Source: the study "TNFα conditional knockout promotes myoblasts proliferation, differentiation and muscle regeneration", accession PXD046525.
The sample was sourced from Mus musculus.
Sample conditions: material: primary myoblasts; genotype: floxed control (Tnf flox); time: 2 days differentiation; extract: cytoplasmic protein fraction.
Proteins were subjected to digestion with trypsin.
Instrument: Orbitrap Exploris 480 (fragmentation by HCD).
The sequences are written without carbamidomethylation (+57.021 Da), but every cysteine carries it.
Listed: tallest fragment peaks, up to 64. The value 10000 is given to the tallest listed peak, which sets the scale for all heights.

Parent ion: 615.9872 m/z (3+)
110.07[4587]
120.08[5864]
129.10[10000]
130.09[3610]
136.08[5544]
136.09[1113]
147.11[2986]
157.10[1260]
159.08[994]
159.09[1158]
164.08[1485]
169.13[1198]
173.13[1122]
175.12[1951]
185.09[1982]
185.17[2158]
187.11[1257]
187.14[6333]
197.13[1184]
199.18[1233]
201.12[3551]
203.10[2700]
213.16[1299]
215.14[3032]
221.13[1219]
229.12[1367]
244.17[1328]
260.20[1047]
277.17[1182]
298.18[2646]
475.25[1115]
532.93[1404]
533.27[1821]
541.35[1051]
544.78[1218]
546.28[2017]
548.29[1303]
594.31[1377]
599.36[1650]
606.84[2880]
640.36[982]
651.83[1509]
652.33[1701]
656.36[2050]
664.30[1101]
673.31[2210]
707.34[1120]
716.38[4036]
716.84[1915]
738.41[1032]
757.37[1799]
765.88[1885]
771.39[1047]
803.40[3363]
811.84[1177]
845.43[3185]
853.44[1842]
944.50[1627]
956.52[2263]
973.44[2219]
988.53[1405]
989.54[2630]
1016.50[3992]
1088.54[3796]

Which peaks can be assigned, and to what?
| m/z | ion |
|---|---|
| 110.07 | imm. H |
| 136.08 | imm. Y |
| 175.12 | y1 |
| 185.09 | b2-H2O |
| 203.10 | b2 |
| 298.18 | b3-H2O |
| 475.25 | y3 |
| 544.78 | y10++ |
| 546.28 | y4 |
| 594.31 | y11++ |
| 651.83 | y12++ |
| 652.33 | y12++ isotope |
| 707.34 | y13-H2O++ |
| 716.38 | y6 |
| 757.37 | y14-NH3++ |
| 765.88 | y14++ |
| 845.43 | y7 |
| 944.50 | y8 |
| 1088.54 | y10 |

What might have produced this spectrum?
TTIVEN[Deamidated]VGSVEGLAYHR
Assignment confidence: high